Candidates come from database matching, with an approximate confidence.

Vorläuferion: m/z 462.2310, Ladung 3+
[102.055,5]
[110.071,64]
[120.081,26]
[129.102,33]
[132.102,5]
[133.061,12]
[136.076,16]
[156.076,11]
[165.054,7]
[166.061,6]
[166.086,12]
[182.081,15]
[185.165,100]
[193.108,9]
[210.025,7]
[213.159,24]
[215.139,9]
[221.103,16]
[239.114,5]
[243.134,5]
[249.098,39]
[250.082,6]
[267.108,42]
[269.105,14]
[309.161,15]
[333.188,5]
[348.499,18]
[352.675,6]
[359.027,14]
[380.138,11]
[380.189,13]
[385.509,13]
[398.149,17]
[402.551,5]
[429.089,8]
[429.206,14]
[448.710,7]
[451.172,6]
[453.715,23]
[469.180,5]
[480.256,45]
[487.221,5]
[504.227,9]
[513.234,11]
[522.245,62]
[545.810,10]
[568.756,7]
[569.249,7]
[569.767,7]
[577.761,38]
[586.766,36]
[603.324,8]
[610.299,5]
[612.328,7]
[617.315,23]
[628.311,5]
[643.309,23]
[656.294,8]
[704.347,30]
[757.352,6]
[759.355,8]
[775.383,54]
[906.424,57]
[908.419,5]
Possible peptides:
- VIEHMASHGTRF, probability 99%
Mods: none
Elemental formula: C60H93N19O17S
Calculated mass: 1383.6718 Da
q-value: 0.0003
Neutral mass: 1383.671 Da
Order taken from the database: G9-R11
What each peak is: [(102.055, "imm(E)"), (110.071, "imm(H)"), (120.081, "imm(F)"), (166.086, "y1"), (185.165, "a2"), (213.159, "b2"), (215.139, "IE-CO internal"), (239.114, "EH-CO internal"), (243.134, "IE internal"), (249.098, "EH-H2O internal"), (267.108, "EH internal"), (269.105, "HM internal"), (309.161, "y5++"), (348.499, "y9+++"), (352.675, "y6++"), (380.138, "EHM-H2O internal"), (380.189, "IEH internal"), (398.149, "EHM internal"), (429.206, "y11+++"), (453.715, "y8++"), (480.256, "y4"), (513.234, "y9-H2O++"), (522.245, "y9++"), (577.761, "y10-H2O++"), (586.766, "y10++"), (610.299, "b5"), (617.315, "y5"), (643.309, "y11++"), (704.347, "y6"), (775.383, "y7"), (906.424, "y8")]

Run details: This one is from Homo sapiens. Recorded for this sample: material: prefrontal cortex, sarkosyl-insoluble filament extract; clinical group: FTLD-TDP type C; extract: sarkosyl-insoluble, chymotrypsin digest; fraction: 1. Protein digestion was performed with chymotrypsin. Tandem mass spectra were obtained on Q Exactive Plus by means of HCD fragmentation.